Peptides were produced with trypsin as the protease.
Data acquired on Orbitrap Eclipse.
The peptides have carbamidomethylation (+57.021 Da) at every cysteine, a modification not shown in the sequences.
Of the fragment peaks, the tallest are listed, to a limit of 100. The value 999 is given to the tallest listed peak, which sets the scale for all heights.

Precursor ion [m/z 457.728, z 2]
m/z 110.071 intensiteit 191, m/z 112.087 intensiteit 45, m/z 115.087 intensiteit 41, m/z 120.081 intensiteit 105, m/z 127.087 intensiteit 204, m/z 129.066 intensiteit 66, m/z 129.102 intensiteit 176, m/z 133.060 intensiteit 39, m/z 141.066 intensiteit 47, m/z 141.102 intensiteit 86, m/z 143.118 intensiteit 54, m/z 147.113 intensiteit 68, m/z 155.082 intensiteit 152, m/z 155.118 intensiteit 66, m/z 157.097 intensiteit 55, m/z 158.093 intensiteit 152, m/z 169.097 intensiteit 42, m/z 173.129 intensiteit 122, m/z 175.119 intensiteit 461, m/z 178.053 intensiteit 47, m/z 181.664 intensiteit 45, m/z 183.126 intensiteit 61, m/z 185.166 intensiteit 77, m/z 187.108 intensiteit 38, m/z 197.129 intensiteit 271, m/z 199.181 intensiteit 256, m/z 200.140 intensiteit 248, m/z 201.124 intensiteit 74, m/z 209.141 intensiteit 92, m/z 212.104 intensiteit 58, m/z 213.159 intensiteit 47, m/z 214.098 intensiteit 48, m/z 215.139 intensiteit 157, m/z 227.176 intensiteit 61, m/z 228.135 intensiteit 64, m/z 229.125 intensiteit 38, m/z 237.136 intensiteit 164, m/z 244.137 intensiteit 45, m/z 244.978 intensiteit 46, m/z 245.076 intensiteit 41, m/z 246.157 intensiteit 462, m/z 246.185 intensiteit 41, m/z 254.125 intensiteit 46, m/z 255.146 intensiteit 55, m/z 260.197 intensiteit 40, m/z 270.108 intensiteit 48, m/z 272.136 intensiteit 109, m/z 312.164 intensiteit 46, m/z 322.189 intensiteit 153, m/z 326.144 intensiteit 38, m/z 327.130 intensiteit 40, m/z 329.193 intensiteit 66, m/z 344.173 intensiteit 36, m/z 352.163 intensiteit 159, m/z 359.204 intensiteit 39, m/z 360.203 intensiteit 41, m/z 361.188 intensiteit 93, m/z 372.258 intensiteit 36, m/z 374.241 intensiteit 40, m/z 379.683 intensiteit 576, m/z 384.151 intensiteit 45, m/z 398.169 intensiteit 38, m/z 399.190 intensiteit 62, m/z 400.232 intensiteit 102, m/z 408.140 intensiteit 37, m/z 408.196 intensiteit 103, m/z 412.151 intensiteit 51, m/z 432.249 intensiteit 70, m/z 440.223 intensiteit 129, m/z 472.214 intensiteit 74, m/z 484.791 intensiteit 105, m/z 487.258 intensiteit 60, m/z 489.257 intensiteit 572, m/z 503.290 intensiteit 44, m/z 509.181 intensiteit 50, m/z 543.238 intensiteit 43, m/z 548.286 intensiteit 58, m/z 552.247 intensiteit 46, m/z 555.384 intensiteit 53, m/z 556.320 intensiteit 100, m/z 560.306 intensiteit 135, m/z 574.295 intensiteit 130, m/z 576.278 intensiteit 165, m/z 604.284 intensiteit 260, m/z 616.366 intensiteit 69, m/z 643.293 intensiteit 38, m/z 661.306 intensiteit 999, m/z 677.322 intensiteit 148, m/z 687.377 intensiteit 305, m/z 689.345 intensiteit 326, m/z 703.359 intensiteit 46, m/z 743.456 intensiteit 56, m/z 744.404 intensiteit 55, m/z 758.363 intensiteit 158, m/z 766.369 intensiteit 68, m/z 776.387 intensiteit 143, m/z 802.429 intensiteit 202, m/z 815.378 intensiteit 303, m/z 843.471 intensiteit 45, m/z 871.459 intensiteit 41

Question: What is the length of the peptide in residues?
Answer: 9 amino acid residues.

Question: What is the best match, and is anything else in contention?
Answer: VGPGDGAWR
Certainty: 0.99

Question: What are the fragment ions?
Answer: 112.087: imm R-NH3; 129.102: a2; 157.097: b2; 158.093: y1-NH3; 175.119: y1; 212.104: int GPG; 270.108: int PGD; 327.130: int GPGD; 344.173: y2-NH3; 379.683: y7^2; 398.169: int PGDGA; 399.190: y8-H2O^2; 408.196: y8^2; 489.257: y4; 604.284: y5; 643.293: y6-H2O; 661.306: y6; 758.363: y7; 815.378: y8
Probably mixed in: ILEGENLK, 2+, precursor 458.26. Ions: 147.113: y1; 227.176: b2; 260.197: y2; 374.241: y3; 560.306: y5; 689.345: y6; 802.429: y7